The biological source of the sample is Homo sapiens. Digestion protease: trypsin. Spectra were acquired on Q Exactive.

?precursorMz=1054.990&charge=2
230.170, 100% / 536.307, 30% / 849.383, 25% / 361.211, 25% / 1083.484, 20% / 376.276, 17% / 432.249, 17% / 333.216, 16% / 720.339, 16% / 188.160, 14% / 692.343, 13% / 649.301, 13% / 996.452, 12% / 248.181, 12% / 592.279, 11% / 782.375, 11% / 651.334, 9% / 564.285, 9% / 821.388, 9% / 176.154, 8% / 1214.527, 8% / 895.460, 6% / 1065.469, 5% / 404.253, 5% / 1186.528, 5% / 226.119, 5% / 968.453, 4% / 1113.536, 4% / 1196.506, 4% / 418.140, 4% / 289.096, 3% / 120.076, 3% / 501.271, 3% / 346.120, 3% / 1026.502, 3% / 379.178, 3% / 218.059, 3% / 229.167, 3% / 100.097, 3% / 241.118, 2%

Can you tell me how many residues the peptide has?
It contains 14 residues.

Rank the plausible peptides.
[TMT6plex]-MAC[Carbamidomethyl]GAEFSMIMDC[Carbamidomethyl]K[TMT6plex]
Est. probability: 99%

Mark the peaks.
C[Carbamidomethyl]G internal: 218.059
cleaved tag: 230.170
AC[Carbamidomethyl]G internal: 289.096
a1: 333.216
b1: 361.211
y1: 376.276
a2: 404.253
C[Carbamidomethyl]GAE internal: 418.140
b2: 432.249
y2: 536.307
a3: 564.285
b3: 592.279
b4: 649.301
y3: 651.334
a5: 692.343
b5: 720.339
y4: 782.375
a6: 821.388
b6: 849.383
y5: 895.460
a7: 968.453
b7: 996.452
y6: 1026.502
b8-H2O: 1065.469
b8: 1083.484
y7: 1113.536
a9: 1186.528
b9-H2O: 1196.506
b9: 1214.527

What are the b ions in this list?
b1, b2, b3, b4, b5, b6, b7, b8 and b9.

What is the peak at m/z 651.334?
The peak at m/z 651.334 comes from y3, that is, the last 3 residues (DCK), charge 1+.

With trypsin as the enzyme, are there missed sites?
No.